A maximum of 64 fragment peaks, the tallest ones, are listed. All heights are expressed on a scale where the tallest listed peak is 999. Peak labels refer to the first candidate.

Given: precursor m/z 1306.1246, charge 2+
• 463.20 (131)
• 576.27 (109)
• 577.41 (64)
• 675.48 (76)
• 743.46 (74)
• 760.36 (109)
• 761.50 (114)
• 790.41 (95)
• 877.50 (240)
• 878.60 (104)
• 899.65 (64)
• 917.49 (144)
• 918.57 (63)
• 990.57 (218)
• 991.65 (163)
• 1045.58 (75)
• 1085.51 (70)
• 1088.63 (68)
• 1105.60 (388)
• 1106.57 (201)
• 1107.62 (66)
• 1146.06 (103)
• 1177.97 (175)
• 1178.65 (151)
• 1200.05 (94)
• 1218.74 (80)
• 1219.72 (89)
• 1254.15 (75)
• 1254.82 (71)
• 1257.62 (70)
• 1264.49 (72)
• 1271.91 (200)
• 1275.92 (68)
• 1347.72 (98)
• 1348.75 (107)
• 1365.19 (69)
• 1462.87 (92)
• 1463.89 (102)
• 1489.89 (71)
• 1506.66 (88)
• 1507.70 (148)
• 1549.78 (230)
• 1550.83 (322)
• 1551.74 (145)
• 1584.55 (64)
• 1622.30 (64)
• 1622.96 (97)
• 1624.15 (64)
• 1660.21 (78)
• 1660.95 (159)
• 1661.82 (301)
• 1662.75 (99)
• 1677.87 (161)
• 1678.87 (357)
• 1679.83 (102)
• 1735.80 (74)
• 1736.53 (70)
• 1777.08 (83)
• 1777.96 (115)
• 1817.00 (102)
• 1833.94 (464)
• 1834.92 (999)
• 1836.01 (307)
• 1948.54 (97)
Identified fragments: {"y5": 463.20, "y6": 576.27, "y7": 675.48, "y8": 790.41, "y9": 877.50, "y10": 990.57, "y11": 1105.60, "y12": 1218.74, "y13": 1347.72, "y14": 1462.87, "y15": 1549.78, "y16": 1677.87, "y17": 1777.08, "y18": 1833.94, "b12": 1264.49, "b14": 1506.66, "y11-NH3": 1088.63, "b7-H2O": 760.36, "b7-NH3": 761.50, "b9-NH3": 917.49, "b10-NH3": 1045.58, "y9 iso1": 878.60, "b9-NH3 iso1": 918.57, "y10 iso1": 991.65, "y11 iso1": 1106.57, "y14 iso1": 1463.89}
Peptide call: NVYNSSIGVQSDEIDLSDVLSGN(+0.98)GK
Probability correct: 90%
Formula: C109H175N29O45; Calculated mass: 2610.2297 Da; Intensity explained: 41%; Backbone bonds with an ion: 14 of 24; Measured neutral mass: 2610.235 Da; Order not fixed by the main ion series: N1-I7, S21-K25

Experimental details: In terms of species, the sample is from Homo sapiens. Experimental condition: strain: MDA-MB-231; material: cells; extract: avidin pulldown of biotinylated proteins. The digestion used trypsin. Mass spectrometer used: LTQ Orbitrap Velos. The fragment scans are low resolution (about ±0.5 m/z).